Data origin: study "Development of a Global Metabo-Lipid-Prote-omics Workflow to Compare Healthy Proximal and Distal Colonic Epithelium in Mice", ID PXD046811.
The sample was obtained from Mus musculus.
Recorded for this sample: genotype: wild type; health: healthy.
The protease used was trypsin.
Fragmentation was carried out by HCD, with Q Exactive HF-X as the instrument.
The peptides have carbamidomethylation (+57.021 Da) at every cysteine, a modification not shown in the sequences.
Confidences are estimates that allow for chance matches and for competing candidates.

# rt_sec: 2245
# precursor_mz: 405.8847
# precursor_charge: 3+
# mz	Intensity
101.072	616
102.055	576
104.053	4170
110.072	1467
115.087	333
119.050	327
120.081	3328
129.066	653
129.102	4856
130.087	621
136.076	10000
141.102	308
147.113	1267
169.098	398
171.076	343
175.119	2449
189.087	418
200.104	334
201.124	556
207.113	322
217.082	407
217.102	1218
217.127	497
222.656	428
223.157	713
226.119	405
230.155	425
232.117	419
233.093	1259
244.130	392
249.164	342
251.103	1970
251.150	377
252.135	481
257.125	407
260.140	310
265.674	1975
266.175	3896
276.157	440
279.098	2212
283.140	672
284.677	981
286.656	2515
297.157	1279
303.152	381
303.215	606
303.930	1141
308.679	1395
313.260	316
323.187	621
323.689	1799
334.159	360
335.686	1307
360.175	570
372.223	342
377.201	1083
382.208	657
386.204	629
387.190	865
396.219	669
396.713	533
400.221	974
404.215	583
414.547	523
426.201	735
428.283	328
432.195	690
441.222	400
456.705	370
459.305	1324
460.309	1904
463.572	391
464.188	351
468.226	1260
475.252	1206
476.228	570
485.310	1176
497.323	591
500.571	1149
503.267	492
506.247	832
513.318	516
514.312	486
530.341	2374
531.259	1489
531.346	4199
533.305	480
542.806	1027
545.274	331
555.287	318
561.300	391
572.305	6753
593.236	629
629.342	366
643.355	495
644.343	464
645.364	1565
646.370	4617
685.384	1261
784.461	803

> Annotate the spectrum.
{"y1": 147.113, "y2": 276.157, "y3": 404.215, "y4": 475.252, "y5": 572.305, "y5++": 286.656, "y6": 685.384, "y7": 784.461, "y10++": 542.806, "b4": 432.195, "b5": 531.259, "b6": 644.343, "y1-H2O": 129.102, "y1-NH3": 130.087, "y3-H2O": 386.204, "y3-NH3": 387.190, "b5-H2O++": 257.125, "a5": 503.267, "int PAQ": 297.157, "int GDKV": 400.221, "int PAQE": 426.201, "Q immonium": 101.072, "E immonium": 102.055, "M immonium": 104.053}

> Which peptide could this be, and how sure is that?
MGDKVLPAQEK
Estimated confidence: near certain, 99%

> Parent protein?
Leiomodin-1 (Lmod1, Q8BVA4), residues 557 to 567.

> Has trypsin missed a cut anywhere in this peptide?
1: after K4.